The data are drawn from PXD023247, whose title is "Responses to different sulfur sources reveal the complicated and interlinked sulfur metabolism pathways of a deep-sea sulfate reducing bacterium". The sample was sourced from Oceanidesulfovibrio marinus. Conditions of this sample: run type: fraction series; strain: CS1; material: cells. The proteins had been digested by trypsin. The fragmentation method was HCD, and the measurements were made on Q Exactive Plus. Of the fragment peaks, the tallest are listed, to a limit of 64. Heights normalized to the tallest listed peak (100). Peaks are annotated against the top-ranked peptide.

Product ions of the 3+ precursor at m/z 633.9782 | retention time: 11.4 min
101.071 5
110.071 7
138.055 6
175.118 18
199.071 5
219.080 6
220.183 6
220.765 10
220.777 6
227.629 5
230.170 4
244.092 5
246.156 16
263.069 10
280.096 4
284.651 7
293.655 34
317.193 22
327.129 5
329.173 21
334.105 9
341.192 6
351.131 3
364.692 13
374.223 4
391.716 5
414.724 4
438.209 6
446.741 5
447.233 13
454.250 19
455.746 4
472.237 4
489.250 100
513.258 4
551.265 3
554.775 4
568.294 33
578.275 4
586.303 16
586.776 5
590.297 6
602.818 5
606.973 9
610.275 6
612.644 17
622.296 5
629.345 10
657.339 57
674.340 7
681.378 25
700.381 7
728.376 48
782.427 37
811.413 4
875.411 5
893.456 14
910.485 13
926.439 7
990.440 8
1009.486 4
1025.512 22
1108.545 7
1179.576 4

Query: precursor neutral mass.
Evaluating 3 × (m/z − 1.00728) gives 1898.913 Da.

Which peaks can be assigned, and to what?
{"y1": 175.118, "y2": 246.156, "y3": 317.193, "y4": 454.250, "y4^2+": 227.629, "y5": 568.294, "y5^2+": 284.651, "y6": 681.378, "y6^2+": 341.192, "y7": 782.427, "y7^2+": 391.716, "y8": 910.485, "y8^2+": 455.746, "y9": 1025.512, "y9^2+": 513.258, "y10^2+": 586.776, "y11^2+": 622.296, "b2": 374.223, "b3": 489.250, "b4": 586.303, "b5": 657.339, "b6": 728.376, "b7": 875.411, "b8": 990.440, "y5-17": 551.265, "y8-17": 893.456, "y8-18^2+": 446.741, "y8-17^2+": 447.233, "y10-64": 1108.545, "y10-64^2+": 554.775, "y11-64^2+": 590.297, "b7-64": 811.413, "b8-64": 926.439, "a5": 629.345, "a6": 700.381, "p-64^3+": 612.644, "internal AM[Oxidation]": 219.080, "internal DQ": 244.092, "internal M[Oxidation]D": 263.069, "internal AM[Oxidation]D": 334.105, "Q immonium": 101.071, "H immonium": 110.071, "tag ion": 230.170}

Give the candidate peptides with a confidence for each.
[TMT6plex]-GSDPAAM[Oxidation]DQTLNHAAR [firm]

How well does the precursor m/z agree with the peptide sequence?
Against the calculated m/z of 633.9775, the error is +1.1 ppm.

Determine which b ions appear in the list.
b2, b3, b4, b5, b6, b7 and b8.

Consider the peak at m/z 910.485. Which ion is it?
Assignment for m/z 910.485: y8, i.e. the last 8 residues (QTLNHAAR), charge 1+.

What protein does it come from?
Universal stress protein (DQK91_04860, A0A6P1ZK66), residues 180 to 195.